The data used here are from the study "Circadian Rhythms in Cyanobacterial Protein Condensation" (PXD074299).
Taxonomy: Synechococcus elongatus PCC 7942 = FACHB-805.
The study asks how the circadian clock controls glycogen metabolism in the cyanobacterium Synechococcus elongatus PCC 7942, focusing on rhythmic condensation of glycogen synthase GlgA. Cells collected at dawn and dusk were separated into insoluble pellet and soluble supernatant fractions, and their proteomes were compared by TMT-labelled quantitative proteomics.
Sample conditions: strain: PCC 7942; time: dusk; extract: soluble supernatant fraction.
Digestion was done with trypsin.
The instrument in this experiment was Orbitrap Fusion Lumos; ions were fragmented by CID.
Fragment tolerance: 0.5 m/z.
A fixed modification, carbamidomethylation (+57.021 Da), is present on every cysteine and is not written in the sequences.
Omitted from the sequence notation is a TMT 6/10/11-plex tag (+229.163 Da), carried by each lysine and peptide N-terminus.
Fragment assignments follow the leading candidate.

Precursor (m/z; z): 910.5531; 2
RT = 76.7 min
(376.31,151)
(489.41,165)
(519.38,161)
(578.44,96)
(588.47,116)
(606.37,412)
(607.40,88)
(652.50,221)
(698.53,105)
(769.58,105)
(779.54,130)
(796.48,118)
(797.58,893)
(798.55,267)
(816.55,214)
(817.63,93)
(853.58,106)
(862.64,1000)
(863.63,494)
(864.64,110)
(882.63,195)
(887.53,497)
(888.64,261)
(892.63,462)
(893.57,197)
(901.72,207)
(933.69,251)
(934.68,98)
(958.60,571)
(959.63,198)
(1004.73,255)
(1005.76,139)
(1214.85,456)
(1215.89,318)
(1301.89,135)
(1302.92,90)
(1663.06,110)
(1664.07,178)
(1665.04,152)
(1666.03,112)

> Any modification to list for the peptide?
No reportable modification.

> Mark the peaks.
ion	m/z
y1	376.31
y2	489.41
b3	519.38
a4	578.44
b4-H2O	588.47
b4	606.37
b4 isotope	607.40
y3	652.50
b6	816.55
b6 isotope	817.63
y5	862.64
y5 isotope	863.63
b7	887.53
b7 isotope	888.64
prec-H2O(2+)	901.72
y6	933.69
y6 isotope	934.68
b8	958.60
b8 isotope	959.63
y7	1004.73
y7 isotope	1005.76
y9	1214.85
y9 isotope	1215.89
y10	1301.89
y10 isotope	1302.92

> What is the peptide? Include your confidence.
TSTSPIAAPLYLK
Confidence: 0.99
Could also be: none close

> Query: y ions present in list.
y1, y2, y3, y5, y6, y7, y9 and y10.